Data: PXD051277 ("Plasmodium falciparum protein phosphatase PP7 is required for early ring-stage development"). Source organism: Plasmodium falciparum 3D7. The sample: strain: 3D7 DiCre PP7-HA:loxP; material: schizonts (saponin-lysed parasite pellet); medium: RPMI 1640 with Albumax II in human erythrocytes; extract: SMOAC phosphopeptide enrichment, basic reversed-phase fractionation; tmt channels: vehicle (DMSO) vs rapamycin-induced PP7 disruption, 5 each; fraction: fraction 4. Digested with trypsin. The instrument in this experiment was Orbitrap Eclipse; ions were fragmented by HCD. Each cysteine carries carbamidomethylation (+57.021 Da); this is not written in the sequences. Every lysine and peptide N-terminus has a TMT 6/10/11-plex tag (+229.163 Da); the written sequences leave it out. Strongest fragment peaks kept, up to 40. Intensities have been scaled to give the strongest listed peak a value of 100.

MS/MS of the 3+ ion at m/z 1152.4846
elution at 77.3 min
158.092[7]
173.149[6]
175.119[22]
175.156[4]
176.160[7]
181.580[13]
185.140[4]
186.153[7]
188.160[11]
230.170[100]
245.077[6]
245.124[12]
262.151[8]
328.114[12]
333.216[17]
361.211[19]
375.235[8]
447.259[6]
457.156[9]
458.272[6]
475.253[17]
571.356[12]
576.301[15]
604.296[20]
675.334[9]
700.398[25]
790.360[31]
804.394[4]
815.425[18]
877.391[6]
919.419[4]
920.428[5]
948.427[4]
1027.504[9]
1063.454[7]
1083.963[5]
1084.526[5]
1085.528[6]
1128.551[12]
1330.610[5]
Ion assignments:
intact tag	230.170
b5	790.360
y6-CH4SO	700.398
y1	175.119
b3	604.296
b1	361.211
y7-CH4SO	815.425
b2	475.253
a1	333.216
a3	576.301
int. PDD	328.114
y2-NH3	245.124
y5-CH4SO	571.356
y9-CH4SO	1027.504
int. PDDE	457.156
b4	675.334
y2	262.151
y3	375.235
y1-NH3	158.092
b8	1063.454
y4-CH4SO	458.272
b6	877.391
int. DE	245.077
a2	447.259
b16-NH3 2+	1083.963
a7	920.428
b7	948.427
Best match: MNEADSADSDDEKDSDT[+79.9663]PDDELM[+15.9949]ISR, probability 50%; else MNEADSADSDDEKDS[+79.9663]DTPDDELM[+15.9949]ISR, probability 20%; else MNEADSADS[+79.9663]DDEKDSDTPDDELM[+15.9949]ISR, probability 20%
The doubt is over which residue is modified.
Taxon: Plasmodium falciparum
Precursor neutral mass: 3454.432 Da